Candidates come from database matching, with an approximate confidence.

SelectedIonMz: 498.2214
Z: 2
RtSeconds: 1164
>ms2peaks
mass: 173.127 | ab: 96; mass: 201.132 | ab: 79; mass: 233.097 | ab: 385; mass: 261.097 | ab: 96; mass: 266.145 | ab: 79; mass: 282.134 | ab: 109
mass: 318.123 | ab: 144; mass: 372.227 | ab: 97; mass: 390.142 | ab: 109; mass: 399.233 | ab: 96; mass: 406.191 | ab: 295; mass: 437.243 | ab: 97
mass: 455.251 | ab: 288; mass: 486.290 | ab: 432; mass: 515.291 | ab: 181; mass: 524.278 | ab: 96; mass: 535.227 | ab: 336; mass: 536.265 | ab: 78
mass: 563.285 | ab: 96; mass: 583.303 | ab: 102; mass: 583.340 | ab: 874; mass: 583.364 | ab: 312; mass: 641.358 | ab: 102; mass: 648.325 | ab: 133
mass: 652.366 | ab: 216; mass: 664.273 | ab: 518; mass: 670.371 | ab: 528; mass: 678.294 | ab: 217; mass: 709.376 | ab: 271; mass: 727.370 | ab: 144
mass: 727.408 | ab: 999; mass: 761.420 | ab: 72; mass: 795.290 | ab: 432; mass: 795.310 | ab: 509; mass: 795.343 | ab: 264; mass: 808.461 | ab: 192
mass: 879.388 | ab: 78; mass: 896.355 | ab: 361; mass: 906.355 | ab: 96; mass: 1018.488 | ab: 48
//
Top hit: VTMEEAC(cam)R (prob. 0.90)
Mods: carbamidomethylation on C7; Chemical formula: C38H66N12O15S2; Share of listed intensity explained: 20%; Cleavages seen: 4 of 7; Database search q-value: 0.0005; From protein: Choline-phosphate cytidylyltransferase A (Pcyt1a, P49586); Organism: Mus musculus; Precursor neutral mass: 994.428 Da; Order not fixed by the main ion series: E5-R8
What each peak is:
* 173.127 = a2+
* 318.123 = y2-NH3+
* 535.227 = y4+
* 664.273 = y5+
* 795.310 = y6+
* 896.355 = y7+

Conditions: Sample organism: Mus musculus. Experimental condition: run type: fraction series; material: cardiac mitochondria; extract: SDS-PAGE in-gel tryptic digest. For digestion, trypsin was used. The instrument was TripleTOF 5600.